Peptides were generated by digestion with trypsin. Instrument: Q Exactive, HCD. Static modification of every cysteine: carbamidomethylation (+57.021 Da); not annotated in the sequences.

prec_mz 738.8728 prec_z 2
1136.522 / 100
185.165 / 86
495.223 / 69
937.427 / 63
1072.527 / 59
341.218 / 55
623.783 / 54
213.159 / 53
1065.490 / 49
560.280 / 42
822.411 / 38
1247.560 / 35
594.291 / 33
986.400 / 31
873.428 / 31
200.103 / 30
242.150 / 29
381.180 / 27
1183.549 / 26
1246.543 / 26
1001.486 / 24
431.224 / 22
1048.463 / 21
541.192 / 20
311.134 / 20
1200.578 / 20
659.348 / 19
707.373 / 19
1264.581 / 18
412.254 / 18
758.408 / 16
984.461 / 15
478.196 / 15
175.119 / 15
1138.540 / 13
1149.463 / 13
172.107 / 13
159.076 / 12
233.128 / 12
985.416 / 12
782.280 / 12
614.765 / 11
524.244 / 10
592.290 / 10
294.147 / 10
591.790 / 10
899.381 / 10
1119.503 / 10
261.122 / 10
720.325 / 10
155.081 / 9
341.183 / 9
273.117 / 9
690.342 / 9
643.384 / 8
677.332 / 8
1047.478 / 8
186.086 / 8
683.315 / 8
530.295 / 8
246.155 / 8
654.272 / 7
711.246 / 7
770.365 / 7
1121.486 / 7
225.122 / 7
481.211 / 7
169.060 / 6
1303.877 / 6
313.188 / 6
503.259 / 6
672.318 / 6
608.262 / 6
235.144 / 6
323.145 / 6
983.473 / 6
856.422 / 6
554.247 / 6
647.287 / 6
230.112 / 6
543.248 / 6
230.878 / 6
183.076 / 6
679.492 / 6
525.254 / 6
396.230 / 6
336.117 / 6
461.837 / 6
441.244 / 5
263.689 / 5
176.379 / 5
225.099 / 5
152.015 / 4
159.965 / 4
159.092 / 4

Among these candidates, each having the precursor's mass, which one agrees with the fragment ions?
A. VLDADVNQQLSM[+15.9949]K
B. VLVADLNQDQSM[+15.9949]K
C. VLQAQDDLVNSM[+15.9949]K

C, VLQAQDDLVNSM[+15.9949]K. The matched b and y ions number 5 for A, 4 for B and 13 for C.

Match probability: 0.99
Peak annotations: [(294.15, "y2+"), (381.18, "y3+"), (495.22, "y4+"), (594.29, "y5+"), (707.37, "y6+"), (937.43, "y8+"), (1065.49, "y9+"), (1136.52, "y10+"), (1264.58, "y11+"), (213.16, "b2+"), (341.22, "b3+"), (412.25, "b4+"), (770.37, "b7+"), (431.22, "y4-CH4SO+"), (478.20, "y4-NH3+"), (530.30, "y5-CH4SO+"), (690.34, "y6-NH3+"), (758.41, "y7-CH4SO+"), (873.43, "y8-CH4SO+"), (1001.49, "y9-CH4SO+"), (1047.48, "y9-H2O+"), (1048.46, "y9-NH3+"), (524.24, "y9-H2O++"), (1072.53, "y10-CH4SO+"), (1119.50, "y10-NH3+"), (1200.58, "y11-CH4SO+"), (1247.56, "y11-NH3+"), (623.78, "y11-H2O++"), (185.17, "a2+"), (172.11, "QA-CO internal"), (200.10, "QA internal"), (242.15, "LQ internal"), (313.19, "LQA internal"), (441.24, "LQAQ internal")]